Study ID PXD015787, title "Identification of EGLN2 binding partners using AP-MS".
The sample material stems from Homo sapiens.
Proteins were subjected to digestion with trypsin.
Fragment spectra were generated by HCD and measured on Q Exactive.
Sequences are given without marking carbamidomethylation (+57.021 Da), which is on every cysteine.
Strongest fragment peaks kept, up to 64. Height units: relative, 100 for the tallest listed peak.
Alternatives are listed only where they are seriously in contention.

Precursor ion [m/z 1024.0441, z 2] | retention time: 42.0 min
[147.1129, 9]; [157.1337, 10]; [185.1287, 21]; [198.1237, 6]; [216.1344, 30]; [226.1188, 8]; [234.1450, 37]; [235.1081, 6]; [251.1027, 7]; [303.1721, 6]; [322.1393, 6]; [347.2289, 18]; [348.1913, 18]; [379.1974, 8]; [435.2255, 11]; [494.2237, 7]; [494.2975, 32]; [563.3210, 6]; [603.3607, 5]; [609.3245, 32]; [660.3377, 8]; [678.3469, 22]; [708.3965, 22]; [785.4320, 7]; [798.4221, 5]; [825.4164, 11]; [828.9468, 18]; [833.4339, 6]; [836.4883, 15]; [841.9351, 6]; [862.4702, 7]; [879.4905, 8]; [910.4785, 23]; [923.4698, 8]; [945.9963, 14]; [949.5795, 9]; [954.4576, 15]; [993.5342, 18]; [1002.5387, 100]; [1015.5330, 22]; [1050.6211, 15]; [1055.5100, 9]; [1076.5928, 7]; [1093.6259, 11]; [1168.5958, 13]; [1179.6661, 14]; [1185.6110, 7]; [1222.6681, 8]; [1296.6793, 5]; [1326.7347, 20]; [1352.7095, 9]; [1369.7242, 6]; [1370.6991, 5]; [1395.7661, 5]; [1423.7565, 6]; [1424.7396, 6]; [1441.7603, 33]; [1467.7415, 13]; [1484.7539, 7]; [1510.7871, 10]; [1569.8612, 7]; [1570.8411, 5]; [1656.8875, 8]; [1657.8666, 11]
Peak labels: 147.1129 is y1 +K, 234.1450 is y2 +S, 347.2289 is y3 +L, 494.2975 is y4 +F, 609.3245 is y5 +D, 708.3965 is y6 +V, 879.4905 is y7 +K[Carbamyl], 1093.6259 is y9 +TL, 1222.6681 is y10 +E, 1369.7242 is y11 +F, 1484.7539 is y12 +D, 185.1287 is b2 +IA, 348.1913 is b3 +Y, 435.2255 is b4 +S, 563.3210 is b5 +K, 678.3469 is b6 +D, 825.4164 is b7 +F, 954.4576 is b8 +E, 1055.5100 is b9 +T, 1168.5958 is b10 +L, 216.1344 is y2-H2O, 862.4702 is y7-NH3, 1076.5928 is y9-NH3, 1352.7095 is y11-NH3, 1467.7415 is y12-NH3, 798.4221 is y13-NH3^2+, 923.4698 is y15-NH3^2+, 660.3377 is b6-H2O, 157.1337 is a2, 1015.5330 is precursor-NH3^2+, 235.1081 is internal AY, 251.1027 is internal YS, 322.1393 is internal AYS, 379.1974 is internal YSK, 494.2237 is internal YSKD
Rank 1: IAYSKDFETLK[Carbamyl]VDFLSK
Posterior probability: 90%
Modifications: carbamylation on K11; Molecular formula: C95H147N21O29; Calculated monoisotopic mass: 2046.0674 Da; Explained intensity: 54%; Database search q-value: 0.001; Observed mass: 2046.074 Da; Order not shown by the fragments: I1-A2